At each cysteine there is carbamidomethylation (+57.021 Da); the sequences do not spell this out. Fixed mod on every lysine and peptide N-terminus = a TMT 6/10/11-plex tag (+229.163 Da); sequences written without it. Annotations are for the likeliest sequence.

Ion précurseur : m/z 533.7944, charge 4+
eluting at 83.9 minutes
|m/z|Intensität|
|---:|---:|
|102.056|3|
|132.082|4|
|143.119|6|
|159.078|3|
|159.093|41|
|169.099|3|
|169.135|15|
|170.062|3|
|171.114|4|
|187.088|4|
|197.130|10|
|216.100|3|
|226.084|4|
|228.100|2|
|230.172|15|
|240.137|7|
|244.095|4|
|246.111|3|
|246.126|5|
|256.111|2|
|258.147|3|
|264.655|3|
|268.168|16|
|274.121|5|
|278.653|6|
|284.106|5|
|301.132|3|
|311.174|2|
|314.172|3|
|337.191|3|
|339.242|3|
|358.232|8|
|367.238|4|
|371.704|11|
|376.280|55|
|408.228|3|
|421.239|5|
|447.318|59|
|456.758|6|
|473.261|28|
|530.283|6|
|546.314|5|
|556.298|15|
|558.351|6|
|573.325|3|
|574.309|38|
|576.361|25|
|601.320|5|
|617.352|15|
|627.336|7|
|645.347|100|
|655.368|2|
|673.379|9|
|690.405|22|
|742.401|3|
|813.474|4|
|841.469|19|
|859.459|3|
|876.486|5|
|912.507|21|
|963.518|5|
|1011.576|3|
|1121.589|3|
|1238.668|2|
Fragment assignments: y1 376.280; y2 447.318; y3 576.361; y4 690.405; y5 876.486; y6 963.518; y8 1121.589; b1 358.232; b2 473.261; b3 574.309; b4 645.347; b5 742.401; b6 841.469; b7 912.507; b8 1011.576; y3-18 558.351; y4-17 673.379; y4-17^2 337.191; y5-17 859.459; b3-18 556.298; b4-18 627.336; b11-18 1238.668; a3 546.314; a4 617.352; a6 813.474; internal VA-28 143.119; internal SA 159.078; internal AP 169.099; internal PV-28 169.135; internal VA 171.114; internal PV 197.130; internal NE-28 216.100; internal NE-18 226.084; internal SAS-18 228.100; internal AVS-18 240.137; internal NE 244.095; internal SAS 246.111; internal SW-28 246.126; internal SW-18 256.111; internal AVS 258.147; internal APV 268.168; internal SW 274.121; internal WN 301.132; internal PVAV 367.238; imm E 102.056; imm W 159.093; intact tag 230.172
Possible identities:
#1 QDTAPVAVSASWNEAK (secure, 99%)
Modifications: only the fixed ones
Calculated monoisotopic mass: 2131.1315 Da
Bonds covered: 14 of 15
Stretches of unproven order: S9-A10

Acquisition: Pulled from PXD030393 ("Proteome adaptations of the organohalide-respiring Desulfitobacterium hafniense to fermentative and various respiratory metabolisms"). Biological source: Desulfitobacterium hafniense DCB-2. The sample: strain: DCB-2; material: cells; extract: OFF-Gel peptide fraction; fraction: 02. The proteins underwent trypsin digestion. Fragmentation by HCD; spectra measured on Orbitrap Fusion Lumos.